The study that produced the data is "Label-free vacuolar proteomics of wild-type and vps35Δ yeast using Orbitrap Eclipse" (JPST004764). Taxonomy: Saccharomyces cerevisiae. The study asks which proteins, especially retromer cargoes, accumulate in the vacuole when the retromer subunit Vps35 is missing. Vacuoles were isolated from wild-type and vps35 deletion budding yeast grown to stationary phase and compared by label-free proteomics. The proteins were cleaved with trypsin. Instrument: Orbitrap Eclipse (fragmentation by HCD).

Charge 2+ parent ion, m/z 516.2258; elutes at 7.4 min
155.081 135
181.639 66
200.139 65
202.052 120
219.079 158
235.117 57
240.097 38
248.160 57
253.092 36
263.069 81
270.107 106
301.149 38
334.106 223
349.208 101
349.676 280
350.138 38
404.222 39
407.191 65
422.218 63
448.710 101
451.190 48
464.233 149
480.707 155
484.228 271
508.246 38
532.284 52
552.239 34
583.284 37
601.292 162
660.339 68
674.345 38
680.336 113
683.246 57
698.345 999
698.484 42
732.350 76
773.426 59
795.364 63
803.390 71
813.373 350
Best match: AM[Oxidation]DPHDTTK [almost certain]
Error: -1.9 ppm | Explained intensity: 82% | Backbone bonds with an ion: 7 of 8 | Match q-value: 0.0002 | Protein's organism: Saccharomyces cerevisiae | Order not fixed by the main ion series: T8-K9
Peak annotations:
155.081 135 b2-CH4SO
181.639 66 ?
200.139 65 ?
202.052 120 ?
219.079 158 b2
235.117 57 int. PH
240.097 38 ?
248.160 57 y2
253.092 36 int. HD
263.069 81 int. M[Oxidation]D
270.107 106 b3-CH4SO
301.149 38 y5 2+
334.106 223 b3
349.208 101 y3
349.676 280 y6 2+
350.138 38 ?
404.222 39 ?
407.191 65 y7 2+
422.218 63 ?
448.710 101 y8-CH4SO 2+
451.190 48 int. PHDT
464.233 149 y4
480.707 155 y8 2+
484.228 271 precursor-CH4SO 2+
508.246 38 ?
532.284 52 ?
552.239 34 int. PHDTT
583.284 37 y5-H2O
601.292 162 y5
660.339 68 ?
674.345 38 ?
680.336 113 y6-H2O
683.246 57 b6
698.345 999 y6
698.484 42 ?
732.350 76 ?
773.426 59 ?
795.364 63 y7-H2O
803.390 71 ?
813.373 350 y7